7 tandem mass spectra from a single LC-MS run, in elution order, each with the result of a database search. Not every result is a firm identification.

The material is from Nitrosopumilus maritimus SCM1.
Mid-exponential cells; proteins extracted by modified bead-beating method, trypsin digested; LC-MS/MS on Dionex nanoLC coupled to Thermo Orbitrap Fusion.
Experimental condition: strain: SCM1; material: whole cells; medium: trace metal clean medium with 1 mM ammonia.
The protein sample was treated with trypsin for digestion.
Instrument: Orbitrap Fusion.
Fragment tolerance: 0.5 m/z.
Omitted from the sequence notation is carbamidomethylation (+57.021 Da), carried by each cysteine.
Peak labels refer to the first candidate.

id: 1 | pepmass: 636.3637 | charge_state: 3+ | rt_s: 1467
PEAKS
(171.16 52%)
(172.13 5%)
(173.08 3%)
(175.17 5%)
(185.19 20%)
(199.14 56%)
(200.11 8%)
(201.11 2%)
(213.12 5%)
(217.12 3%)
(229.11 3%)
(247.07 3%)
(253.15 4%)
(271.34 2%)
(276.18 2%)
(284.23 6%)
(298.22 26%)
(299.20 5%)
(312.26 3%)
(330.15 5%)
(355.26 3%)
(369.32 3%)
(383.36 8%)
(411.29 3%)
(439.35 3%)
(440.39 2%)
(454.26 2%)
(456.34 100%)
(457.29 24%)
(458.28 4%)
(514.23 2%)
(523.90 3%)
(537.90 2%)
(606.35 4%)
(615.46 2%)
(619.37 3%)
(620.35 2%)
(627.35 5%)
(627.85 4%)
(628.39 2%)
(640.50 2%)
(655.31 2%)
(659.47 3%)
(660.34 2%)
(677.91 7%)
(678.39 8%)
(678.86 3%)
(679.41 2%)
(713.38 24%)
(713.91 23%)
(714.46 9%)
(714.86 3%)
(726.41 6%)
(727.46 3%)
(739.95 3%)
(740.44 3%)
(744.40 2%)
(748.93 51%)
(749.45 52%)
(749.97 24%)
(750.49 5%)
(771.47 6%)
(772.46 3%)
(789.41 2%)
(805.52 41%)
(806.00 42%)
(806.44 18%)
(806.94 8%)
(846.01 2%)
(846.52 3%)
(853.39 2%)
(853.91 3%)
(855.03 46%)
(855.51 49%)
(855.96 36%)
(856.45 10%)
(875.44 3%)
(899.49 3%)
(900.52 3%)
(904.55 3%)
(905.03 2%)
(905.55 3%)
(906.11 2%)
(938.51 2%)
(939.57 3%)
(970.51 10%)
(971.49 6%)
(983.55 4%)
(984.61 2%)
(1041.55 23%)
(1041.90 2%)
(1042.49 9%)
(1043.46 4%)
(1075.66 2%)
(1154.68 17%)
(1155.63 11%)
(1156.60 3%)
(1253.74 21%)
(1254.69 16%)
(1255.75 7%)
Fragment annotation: 171.16 is a2; 175.17 is y1; 199.14 is b2; 298.22 is b3; 383.36 is a4; 411.29 is b4; 456.34 is y4; 457.29 is y4 M+1; 627.35 is y11²⁺; 677.91 is y12²⁺; 713.38 is y13²⁺; 726.41 is b14²⁺; 748.93 is y14²⁺; 771.47 is y7; 772.46 is y7 M+1; 805.52 is y15²⁺; 855.03 is y16²⁺; 904.55 is y17²⁺; 983.55 is y9; 984.61 is y9 M+1; 1253.74 is y11; 1254.69 is y11 M+1
Putative IDs:
1. VVVIAATNRPDSIDPALR - 99%
Share of listed intensity explained: 48%
Cleavages seen: 11 of 17
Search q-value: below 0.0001
Neutral mass: 1906.069 Da

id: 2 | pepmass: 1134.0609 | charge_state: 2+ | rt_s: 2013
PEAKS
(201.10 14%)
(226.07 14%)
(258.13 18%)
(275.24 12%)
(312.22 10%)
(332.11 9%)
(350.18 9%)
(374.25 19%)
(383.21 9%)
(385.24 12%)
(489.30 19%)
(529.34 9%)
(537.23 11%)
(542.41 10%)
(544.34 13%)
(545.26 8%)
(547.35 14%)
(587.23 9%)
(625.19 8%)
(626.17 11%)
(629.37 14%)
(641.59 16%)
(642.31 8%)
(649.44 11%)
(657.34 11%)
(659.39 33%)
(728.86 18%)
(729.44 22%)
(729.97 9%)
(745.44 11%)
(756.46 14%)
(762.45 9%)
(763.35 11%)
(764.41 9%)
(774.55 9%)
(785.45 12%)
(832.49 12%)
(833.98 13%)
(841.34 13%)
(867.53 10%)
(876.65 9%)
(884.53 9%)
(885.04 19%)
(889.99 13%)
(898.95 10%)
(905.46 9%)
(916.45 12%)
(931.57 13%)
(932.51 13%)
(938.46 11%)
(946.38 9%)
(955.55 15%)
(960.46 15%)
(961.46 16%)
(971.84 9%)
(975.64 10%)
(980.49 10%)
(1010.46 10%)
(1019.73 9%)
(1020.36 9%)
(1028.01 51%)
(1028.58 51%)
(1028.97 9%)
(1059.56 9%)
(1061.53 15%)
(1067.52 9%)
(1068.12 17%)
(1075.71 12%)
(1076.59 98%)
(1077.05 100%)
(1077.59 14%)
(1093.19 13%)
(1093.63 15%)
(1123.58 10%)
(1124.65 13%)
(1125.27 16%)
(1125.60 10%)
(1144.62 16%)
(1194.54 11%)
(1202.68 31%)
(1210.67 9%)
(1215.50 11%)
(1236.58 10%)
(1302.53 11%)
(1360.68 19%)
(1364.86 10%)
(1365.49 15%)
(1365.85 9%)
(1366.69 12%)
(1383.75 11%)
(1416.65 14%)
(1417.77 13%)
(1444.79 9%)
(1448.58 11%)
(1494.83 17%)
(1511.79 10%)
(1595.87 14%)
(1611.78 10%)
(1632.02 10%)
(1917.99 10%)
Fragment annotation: 258.13 is y2-NH3; 275.24 is y2; 332.11 is b3-H2O; 350.18 is b3; 374.25 is y3; 489.30 is y4; 544.34 is b5; 629.37 is a6; 642.31 is y6-NH3; 657.34 is b6; 659.39 is y6; 756.46 is b7 or y13²⁺; 774.55 is y7; 884.53 is b8; 960.46 is y9; 1028.01 is y18²⁺; 1076.59 is y19²⁺; 1123.58 is y10; 1125.27 is parent-H2O²⁺; 1144.62 is b10; 1236.58 is y11; 1383.75 is y12; 1511.79 is y13; 1917.99 is y17
Putative IDs:
1. DPHGHIVQFLYGEDGIDVQK - 99%
Share of listed intensity explained: 30%
Cleavages seen: 15 of 19
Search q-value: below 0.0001
Neutral mass: 2266.107 Da

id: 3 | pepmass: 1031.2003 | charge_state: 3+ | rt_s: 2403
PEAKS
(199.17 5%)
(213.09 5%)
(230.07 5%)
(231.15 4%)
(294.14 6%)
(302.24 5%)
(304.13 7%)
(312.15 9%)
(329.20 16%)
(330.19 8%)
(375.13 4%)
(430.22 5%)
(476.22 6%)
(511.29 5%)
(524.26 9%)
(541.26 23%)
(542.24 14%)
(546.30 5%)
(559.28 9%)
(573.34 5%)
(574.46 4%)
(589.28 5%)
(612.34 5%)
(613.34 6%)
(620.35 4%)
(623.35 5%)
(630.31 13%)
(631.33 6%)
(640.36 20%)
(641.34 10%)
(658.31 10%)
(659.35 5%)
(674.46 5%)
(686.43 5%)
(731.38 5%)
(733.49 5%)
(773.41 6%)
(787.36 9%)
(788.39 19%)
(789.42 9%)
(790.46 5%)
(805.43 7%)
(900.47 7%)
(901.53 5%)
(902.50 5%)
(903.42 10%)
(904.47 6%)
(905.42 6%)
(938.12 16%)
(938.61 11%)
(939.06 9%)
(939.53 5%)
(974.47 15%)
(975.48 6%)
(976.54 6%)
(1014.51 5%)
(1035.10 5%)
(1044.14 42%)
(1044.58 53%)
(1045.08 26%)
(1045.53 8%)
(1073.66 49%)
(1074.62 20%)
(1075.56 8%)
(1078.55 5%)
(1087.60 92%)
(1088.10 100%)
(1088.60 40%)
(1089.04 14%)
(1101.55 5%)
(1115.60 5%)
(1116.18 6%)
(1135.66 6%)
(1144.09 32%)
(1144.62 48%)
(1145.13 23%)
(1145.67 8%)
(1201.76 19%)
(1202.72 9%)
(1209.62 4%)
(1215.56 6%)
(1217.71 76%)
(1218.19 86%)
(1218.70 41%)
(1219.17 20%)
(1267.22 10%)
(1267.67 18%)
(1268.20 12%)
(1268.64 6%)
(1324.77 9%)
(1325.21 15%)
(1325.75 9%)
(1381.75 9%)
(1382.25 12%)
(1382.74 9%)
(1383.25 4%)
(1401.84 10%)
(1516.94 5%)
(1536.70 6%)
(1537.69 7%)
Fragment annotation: 213.09 is b2-H2O; 302.24 is a3; 312.15 is b3-H2O; 541.26 is b5-H2O; 546.30 is y5-NH3; 559.28 is b5; 620.35 is y6; 630.31 is a6; 640.36 is b6-H2O; 658.31 is b6; 659.35 is b6 M+1; 733.49 is y7; 787.36 is b7-H2O; 788.39 is b15²⁺ or b7-NH3; 805.43 is b7; 938.12 is y19²⁺; 1044.14 is y21²⁺; 1073.66 is y11; 1074.62 is y11 M+1; 1144.09 is y23²⁺; 1201.76 is y12; 1202.72 is y12 M+1; 1217.71 is b11 or y24²⁺; 1267.67 is y25²⁺; 1324.77 is y26²⁺; 1381.75 is y27²⁺; 1401.84 is y14; 1516.94 is y15
Putative IDs:
1. ETVNDVFISPDGSTLDSIKPGSVIGTSSLR - 99%
Share of listed intensity explained: 32%
Cleavages seen: 13 of 29
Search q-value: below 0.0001
Neutral mass: 3090.579 Da

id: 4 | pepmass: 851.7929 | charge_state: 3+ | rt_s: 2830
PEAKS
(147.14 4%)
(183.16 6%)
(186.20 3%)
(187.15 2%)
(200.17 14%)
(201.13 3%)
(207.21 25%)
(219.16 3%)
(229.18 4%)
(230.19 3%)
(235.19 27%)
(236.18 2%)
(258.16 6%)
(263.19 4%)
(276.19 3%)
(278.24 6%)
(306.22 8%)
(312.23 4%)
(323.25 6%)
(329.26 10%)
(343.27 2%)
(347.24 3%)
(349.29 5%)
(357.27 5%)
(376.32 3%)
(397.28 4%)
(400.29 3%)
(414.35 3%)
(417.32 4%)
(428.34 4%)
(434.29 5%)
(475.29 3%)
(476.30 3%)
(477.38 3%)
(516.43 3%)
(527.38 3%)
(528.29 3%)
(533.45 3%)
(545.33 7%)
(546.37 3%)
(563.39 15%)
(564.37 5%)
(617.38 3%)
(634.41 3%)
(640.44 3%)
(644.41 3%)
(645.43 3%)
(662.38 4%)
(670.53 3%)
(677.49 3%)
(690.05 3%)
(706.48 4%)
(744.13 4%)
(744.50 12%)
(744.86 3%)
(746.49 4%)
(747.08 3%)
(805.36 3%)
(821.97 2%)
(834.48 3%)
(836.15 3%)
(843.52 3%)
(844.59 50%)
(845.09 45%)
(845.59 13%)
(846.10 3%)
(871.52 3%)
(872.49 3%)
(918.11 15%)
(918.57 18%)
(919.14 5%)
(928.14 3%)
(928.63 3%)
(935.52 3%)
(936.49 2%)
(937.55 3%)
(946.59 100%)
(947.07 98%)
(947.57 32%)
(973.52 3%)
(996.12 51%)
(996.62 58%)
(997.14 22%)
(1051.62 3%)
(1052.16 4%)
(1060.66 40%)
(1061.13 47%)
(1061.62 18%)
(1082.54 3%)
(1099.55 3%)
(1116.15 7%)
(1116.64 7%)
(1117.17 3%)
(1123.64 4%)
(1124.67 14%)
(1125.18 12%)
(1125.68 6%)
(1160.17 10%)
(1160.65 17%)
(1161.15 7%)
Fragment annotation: 147.14 is y1; 207.21 is a2; 235.19 is b2; 306.22 is b3; 349.29 is y3; 434.29 is b4; 563.39 is b5; 662.38 is b6; 677.49 is y7; 744.50 is y21-H2O³⁺ or y21-NH3³⁺; 844.59 is y16²⁺; 918.11 is y17²⁺; 946.59 is y18²⁺; 1060.66 is y20²⁺; 1123.64 is y11; 1124.67 is y21²⁺; 1160.17 is y22²⁺
Putative IDs:
1. SFAQEVGFPVIVRPSYVLSGAAMK - 99%
Share of listed intensity explained: 33%
Cleavages seen: 11 of 23
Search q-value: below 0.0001
Neutral mass: 2552.357 Da

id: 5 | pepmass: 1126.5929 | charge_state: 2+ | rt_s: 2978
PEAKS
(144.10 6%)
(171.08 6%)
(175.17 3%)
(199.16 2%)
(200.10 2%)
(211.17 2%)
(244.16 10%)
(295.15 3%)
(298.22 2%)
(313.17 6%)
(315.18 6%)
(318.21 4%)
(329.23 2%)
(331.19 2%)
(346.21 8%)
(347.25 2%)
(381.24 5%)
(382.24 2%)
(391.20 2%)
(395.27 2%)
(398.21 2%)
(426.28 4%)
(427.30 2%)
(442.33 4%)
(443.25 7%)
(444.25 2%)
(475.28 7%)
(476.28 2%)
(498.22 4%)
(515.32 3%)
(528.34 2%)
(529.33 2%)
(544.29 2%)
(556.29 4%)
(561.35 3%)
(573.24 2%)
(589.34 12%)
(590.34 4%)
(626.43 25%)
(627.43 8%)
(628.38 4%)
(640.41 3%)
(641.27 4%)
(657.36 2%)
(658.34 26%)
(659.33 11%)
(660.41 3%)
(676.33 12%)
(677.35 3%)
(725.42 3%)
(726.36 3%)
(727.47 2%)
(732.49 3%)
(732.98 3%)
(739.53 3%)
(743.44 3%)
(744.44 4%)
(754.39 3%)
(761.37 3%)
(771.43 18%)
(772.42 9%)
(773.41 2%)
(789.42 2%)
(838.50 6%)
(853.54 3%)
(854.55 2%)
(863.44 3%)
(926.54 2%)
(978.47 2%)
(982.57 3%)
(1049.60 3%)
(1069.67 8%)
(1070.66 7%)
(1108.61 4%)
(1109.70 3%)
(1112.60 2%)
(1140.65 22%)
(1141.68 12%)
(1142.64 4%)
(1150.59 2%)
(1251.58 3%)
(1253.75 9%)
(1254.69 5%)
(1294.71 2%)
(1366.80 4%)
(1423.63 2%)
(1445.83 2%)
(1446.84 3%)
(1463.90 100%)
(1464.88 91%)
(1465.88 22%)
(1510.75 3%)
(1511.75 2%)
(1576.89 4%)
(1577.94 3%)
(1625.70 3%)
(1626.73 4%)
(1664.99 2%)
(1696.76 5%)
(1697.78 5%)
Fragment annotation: nothing assigned
Putative IDs: no confident match
Neutral mass: 2251.171 Da

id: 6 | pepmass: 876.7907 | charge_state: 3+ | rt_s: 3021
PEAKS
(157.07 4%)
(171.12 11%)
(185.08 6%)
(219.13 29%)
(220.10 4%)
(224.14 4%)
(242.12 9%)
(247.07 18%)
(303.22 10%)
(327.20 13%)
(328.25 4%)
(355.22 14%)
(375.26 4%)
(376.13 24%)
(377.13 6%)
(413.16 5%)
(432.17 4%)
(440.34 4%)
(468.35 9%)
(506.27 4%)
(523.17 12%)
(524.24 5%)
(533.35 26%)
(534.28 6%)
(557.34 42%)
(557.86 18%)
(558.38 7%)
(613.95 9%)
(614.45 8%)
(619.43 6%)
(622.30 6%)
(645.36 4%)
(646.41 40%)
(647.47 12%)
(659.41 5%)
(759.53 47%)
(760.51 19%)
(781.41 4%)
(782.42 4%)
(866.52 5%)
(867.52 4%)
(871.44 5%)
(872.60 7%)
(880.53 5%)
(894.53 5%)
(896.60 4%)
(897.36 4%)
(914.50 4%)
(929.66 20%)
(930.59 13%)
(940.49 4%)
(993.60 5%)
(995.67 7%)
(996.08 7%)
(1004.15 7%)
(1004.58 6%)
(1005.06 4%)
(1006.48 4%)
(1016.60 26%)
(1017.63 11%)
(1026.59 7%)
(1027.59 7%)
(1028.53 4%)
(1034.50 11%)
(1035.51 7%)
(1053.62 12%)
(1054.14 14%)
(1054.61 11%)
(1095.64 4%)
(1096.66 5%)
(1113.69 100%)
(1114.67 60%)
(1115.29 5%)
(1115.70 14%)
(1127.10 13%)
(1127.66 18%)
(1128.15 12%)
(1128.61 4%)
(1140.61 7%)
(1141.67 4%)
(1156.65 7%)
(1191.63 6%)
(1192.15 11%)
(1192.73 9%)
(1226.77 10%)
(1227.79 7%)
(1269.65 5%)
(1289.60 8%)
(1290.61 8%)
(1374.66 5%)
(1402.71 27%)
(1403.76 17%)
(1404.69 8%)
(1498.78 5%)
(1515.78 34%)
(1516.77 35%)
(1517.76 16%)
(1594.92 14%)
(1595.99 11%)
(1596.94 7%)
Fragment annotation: 219.13 is a2; 247.07 is b2; 303.22 is y3; 376.13 is b3; 377.13 is b3 M+1; 432.17 is y4; 523.17 is b4; 524.24 is b4 M+1; 533.35 is y5; 534.28 is y5 M+1; 557.34 is y11²⁺; 613.95 is y12²⁺; 622.30 is b5; 645.36 is b11²⁺; 646.41 is y6; 647.47 is y6 M+1; 759.53 is y7; 760.51 is y7 M+1; 866.52 is y17²⁺; 872.60 is y8; 897.36 is b7; 929.66 is y9; 930.59 is y9 M+1; 1004.15 is y19²⁺; 1006.48 is a8; 1016.60 is y10; 1017.63 is y10 M+1; 1034.50 is b8; 1035.51 is b8 M+1; 1053.62 is y20²⁺; 1095.64 is y11-H2O; 1096.66 is y11-NH3; 1113.69 is y11; 1114.67 is y11 M+1; 1127.10 is y21²⁺; 1226.77 is y12; 1289.60 is b11; 1290.61 is b11 M+1; 1402.71 is b12; 1403.76 is b12 M+1; 1498.78 is b13-NH3; 1515.78 is b13; 1516.77 is b13 M+1; 1594.92 is y16; 1595.99 is y16 M+1
Putative IDs:
1. DMEFVQFHPTGILPSGILITEGAR - 99%
Share of listed intensity explained: 67%
Cleavages seen: 17 of 23
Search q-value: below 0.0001
Neutral mass: 2627.350 Da

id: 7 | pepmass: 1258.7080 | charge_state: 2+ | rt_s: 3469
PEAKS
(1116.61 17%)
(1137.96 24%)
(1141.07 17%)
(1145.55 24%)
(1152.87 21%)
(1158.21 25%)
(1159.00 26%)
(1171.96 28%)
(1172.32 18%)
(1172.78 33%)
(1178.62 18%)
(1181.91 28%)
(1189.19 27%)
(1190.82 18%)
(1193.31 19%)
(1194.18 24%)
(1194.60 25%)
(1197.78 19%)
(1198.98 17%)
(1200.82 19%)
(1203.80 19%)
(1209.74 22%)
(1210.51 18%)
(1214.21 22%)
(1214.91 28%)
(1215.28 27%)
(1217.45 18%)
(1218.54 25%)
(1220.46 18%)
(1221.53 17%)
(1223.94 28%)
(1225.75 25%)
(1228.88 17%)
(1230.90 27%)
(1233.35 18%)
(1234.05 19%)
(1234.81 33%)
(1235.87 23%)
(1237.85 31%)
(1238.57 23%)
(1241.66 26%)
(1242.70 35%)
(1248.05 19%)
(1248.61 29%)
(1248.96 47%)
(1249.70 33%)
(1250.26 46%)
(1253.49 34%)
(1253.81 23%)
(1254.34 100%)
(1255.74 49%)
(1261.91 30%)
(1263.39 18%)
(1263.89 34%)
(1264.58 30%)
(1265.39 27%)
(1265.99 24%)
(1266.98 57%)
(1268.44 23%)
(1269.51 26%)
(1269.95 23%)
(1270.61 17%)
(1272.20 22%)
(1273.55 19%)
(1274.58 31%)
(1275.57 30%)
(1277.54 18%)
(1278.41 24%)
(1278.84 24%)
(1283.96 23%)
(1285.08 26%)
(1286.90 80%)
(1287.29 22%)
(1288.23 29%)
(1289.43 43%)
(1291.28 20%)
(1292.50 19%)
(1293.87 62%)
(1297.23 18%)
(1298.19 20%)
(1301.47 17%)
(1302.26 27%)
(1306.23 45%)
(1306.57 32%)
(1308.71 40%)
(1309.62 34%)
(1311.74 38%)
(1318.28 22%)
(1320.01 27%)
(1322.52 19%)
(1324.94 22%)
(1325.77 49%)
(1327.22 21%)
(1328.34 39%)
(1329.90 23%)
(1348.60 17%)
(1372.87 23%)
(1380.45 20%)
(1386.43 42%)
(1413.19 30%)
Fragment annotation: 1249.70 is parent-H2O²⁺
Putative IDs:
1. SIIIEPTSGNTGIALTGIANLLGYK - 60%
Neutral mass: 2515.401 Da